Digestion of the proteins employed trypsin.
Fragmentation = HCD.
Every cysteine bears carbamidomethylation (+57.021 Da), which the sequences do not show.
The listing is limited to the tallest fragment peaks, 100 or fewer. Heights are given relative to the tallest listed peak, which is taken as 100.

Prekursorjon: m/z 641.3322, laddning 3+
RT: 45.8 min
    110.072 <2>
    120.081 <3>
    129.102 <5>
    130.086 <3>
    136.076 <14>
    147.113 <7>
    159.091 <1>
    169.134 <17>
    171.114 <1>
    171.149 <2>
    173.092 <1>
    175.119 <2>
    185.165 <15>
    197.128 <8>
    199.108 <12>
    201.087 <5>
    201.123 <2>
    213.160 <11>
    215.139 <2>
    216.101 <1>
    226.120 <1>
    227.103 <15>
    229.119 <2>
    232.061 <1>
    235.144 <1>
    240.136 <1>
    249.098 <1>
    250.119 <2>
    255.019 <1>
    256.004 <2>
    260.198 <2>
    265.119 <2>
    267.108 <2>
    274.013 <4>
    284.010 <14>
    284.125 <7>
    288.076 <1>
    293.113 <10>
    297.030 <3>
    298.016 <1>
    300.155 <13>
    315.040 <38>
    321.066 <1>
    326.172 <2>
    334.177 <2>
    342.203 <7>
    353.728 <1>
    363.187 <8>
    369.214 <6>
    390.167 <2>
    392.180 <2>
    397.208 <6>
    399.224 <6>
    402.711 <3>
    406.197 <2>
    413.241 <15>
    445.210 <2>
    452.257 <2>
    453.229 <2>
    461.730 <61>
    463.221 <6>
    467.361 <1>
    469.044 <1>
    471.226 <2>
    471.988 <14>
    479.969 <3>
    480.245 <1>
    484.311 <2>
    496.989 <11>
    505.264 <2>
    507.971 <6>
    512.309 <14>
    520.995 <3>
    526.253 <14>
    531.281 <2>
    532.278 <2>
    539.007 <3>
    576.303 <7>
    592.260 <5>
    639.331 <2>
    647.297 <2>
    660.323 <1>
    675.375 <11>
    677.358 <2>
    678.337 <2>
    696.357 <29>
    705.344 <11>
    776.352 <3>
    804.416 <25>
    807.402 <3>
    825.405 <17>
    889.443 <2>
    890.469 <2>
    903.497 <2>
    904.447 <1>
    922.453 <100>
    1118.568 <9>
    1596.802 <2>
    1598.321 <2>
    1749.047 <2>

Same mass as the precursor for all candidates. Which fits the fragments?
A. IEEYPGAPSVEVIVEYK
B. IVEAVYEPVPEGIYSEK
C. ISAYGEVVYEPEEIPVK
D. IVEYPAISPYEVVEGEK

B fits best. The b and y ion matches total 1 for A, 15 for B, 2 for C and 4 for D.

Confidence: secure, 99%
Identified fragments: 129.10 is y1-H2O | 130.09 is y1-NH3 | 136.08 is immonium Y | 147.11 is y1 | 169.13 is PV-CO internal | 171.11 is AV internal | 173.09 is y3-H2O^2 | 185.17 is a2 | 197.13 is PV internal | 199.11 is EP-CO internal | 201.09 is EA internal | 201.12 is VE-CO internal | 213.16 is b2 | 227.10 is EP internal | 229.12 is VE internal | 265.12 is YE-CO internal | 284.13 is PEG internal | 293.11 is YE internal | 300.16 is VEA internal | 326.17 is EPV internal | 334.18 is AVY internal | 342.20 is b3 | 363.19 is y3 | 390.17 is YEP internal | 392.18 is VYE internal | 397.21 is PEGI internal | 399.22 is VEAV internal | 413.24 is b4 | 461.73 is y8^2 | 463.22 is EAVY internal | 480.25 is PVPEG internal | 484.31 is a5 | 512.31 is b5 | 526.25 is y4 | 639.33 is y5 | 675.38 is b6 | 678.34 is y6-H2O | 696.36 is y6 | 804.42 is b7 | 825.41 is y7 | 904.45 is y8-H2O | 922.45 is y8 | 1118.57 is y10